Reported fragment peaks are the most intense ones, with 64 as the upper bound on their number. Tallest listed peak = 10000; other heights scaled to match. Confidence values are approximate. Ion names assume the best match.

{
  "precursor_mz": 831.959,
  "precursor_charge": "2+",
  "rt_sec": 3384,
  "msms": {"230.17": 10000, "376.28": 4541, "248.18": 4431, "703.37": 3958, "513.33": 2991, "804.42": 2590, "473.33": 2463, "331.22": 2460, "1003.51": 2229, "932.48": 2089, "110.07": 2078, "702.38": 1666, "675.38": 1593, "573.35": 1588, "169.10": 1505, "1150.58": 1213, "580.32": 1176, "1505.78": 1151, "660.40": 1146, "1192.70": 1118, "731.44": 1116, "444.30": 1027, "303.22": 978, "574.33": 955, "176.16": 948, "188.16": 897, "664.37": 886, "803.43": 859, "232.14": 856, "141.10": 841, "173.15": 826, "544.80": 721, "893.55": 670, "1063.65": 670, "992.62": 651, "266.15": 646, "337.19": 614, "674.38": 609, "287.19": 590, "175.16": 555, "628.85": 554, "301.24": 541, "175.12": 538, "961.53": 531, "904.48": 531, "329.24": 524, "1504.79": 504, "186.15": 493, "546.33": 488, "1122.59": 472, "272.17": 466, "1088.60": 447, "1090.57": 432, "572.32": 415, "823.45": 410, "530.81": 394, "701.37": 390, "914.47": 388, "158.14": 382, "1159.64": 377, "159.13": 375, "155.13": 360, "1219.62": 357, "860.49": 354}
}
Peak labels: 110.07 [imm H], 230.17 [tag ion], 303.22 [a1], 331.22 [b1], 376.28 [y1], 444.30 [b2], 513.33 [y2], 573.35 [b3], 660.40 [y3], 702.38 [b4], 731.44 [y4], 803.43 [b5], 823.45 [p-NH3 2+], 860.49 [y5], 904.48 [a6], 914.47 [b6-H2O], 932.48 [b6], 961.53 [y6], 1003.51 [b7], 1090.57 [y7], 1122.59 [a8], 1150.58 [b8], 1219.62 [y8]
Peptide matches:
  [TMT6plex]-TLEETEAFHK[TMT6plex], 0.99
Mods: a TMT 6/10/11-plex tag on the N-terminus and a TMT 6/10/11-plex tag on K10
Elemental formula: C69[13C]8H121N15[15N]2O23
Theoretical neutral mass: 1661.9030 Da
Explained intensity: 50%
Bonds covered: 9 of 9
Protein match: Myomesin-1 (MYOM1, A0A9L0SLX0)
Residues: 266-275
Measured neutral mass: 1661.903 Da
Order taken from the database: none

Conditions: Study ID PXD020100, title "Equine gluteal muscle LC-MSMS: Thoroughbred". Origin (species): Equus caballus. Experimental condition: strain: Thoroughbred; material: gluteus medius muscle; mixed groups: 5 RER-susceptible and 5 control horses in one TMT11 multiplex. The peptides result from digestion with trypsin. Mass spectrometer: Q Exactive HF.